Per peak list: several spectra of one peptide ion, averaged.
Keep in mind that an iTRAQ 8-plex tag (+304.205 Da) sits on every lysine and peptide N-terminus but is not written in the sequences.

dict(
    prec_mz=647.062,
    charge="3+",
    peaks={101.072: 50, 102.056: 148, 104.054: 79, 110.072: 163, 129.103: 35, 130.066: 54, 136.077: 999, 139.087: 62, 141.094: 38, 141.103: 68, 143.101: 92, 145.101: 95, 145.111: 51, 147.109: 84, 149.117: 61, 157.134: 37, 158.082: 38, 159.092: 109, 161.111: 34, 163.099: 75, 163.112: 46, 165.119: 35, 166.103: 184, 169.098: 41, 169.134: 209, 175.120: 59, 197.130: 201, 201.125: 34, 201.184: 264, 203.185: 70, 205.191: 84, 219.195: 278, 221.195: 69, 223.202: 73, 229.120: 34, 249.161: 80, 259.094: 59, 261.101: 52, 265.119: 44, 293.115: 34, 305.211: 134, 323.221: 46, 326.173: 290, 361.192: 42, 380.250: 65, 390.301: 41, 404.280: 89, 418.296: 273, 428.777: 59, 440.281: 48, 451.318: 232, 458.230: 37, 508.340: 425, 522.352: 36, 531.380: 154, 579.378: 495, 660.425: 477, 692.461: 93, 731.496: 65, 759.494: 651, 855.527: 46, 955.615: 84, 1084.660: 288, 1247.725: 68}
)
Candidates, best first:
1. LIEVPVEYIAGK [almost certain, 99%]
PTMs: only the fixed ones | Protein: DNA-directed RNA polymerase subunit beta (rpoB, P0A8V2) | Protein's organism: Escherichia coli
Fragment matches: 136.077 (immonium Y); 759.494 (b4); 579.378 (y3); 660.425 (b3); 508.340 (y2); 326.173 (internal EVP); 1084.660 (b7); 418.296 (b1); 451.318 (y1); 169.134 (internal VP-28); 197.130 (internal VP); 531.380 (b2); 102.056 (immonium E); 305.211 (intact tag); 692.461 (y4); 955.615 (b6); 1247.725 (b8); 731.496 (a4); 855.527 (y5); 265.119 (internal EY-28); 390.301 (a1); 229.120 (internal EV); 293.115 (internal EY); 201.125 (internal EV-28)

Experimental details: The sample under study is from Escherichia coli. Fragmentation mode: HCD.